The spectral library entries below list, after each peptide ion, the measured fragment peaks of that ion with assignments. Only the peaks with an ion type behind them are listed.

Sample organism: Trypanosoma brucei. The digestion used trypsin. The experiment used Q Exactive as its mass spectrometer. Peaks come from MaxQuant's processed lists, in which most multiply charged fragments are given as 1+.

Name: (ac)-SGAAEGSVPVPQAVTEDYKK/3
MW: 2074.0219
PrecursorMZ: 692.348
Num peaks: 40
101.071 2 Q immonium
102.055 2 a1
129.066 2 internal GA
129.102 9 y1-H2O
136.076 2 Y immonium
147.113 3 y1
159.113 2 internal SV-CO
169.061 20 b2-H2O
169.134 11 internal VP-CO
173.092 2 internal AE-CO
187.072 12 b2
187.107 2 internal SV
197.129 8 internal VP
200.103 2 internal QA
201.087 6 internal AE
226.119 10 internal PQ
230.114 11 a3
240.098 2 b3-H2O
256.093 3 internal EGS-H2O
258.109 44 b3
274.103 2 internal EGS
297.156 3 internal PQA
311.136 2 b4-H2O
329.146 17 b4
341.183 2 internal GSVP
396.223 2 internal VPQA
422.239 2 internal PVPQ
438.272 3 y3
458.188 3 b5
553.300 2 y4
584.231 2 b7-H2O
783.391 5 y6
882.458 4 y7
953.494 9 y8
1161.585 2 y10-NH3
1178.606 100 y10
1277.669 2 y11
1374.728 36 y12
1473.794 4 y13
1617.852 2 y15
Est. probability: 99%

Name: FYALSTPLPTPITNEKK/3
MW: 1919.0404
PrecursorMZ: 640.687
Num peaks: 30
102.055 5 E immonium
120.081 56 F immonium
129.103 16 y1-H2O
130.086 4 y1-NH3
136.076 62 Y immonium
147.113 10 y1
157.134 10 internal AL-CO
171.113 16 internal TP-CO
173.129 27 internal LS-CO
183.149 22 internal PL-CO
185.129 9 internal AL
199.108 13 internal TP
201.124 16 internal LS
211.144 14 internal PL
215.139 13 internal IT
235.108 5 internal YA
283.144 72 a2
311.139 44 b2
312.192 5 internal TPL
382.177 25 b3
495.264 5 b4
665.330 7 b6-H2O
829.479 75 y7
1009.572 13 y9-H2O
1010.554 5 y9-NH3
1027.579 100 y9
1140.663 7 y10
1237.718 22 y11
1338.756 5 y12
1609.910 4 y15
Est. probability: 99%

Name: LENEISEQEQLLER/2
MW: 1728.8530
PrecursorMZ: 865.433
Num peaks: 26
102.056 6 E immonium
175.119 14 y1
215.139 16 a2
216.098 2 internal EN-CO
226.083 11 internal EN-H2O
243.134 16 b2
244.094 24 internal EN
258.109 3 internal EQ
304.162 8 y2
357.178 19 b3
373.134 4 internal ENE
417.245 12 y3
458.224 5 a4
469.193 3 b4-NH3
486.218 25 b4
530.328 4 y4
658.390 9 y5
787.431 8 y6
898.465 2 y7-NH3
915.486 20 y7
1044.532 12 y8
1113.544 2 y9-H2O
1114.533 7 y9-NH3
1131.567 100 y9
1244.650 26 y10
1487.733 6 y12
Est. probability: 99%

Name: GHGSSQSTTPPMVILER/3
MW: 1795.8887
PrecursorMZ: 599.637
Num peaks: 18
101.071 5 Q immonium
102.056 5 E immonium
110.072 7 H immonium
175.119 16 y1
185.165 4 internal VI-CO
195.089 8 b2
213.160 8 internal VI
530.330 10 y4
554.233 6 b6
623.250 3 b7-H2O
629.399 10 y5
724.299 3 b8-H2O
760.442 9 y6
825.350 11 b9-H2O
843.354 5 b9
857.492 54 y7
954.545 100 y8
1055.587 4 y9
Est. probability: 99%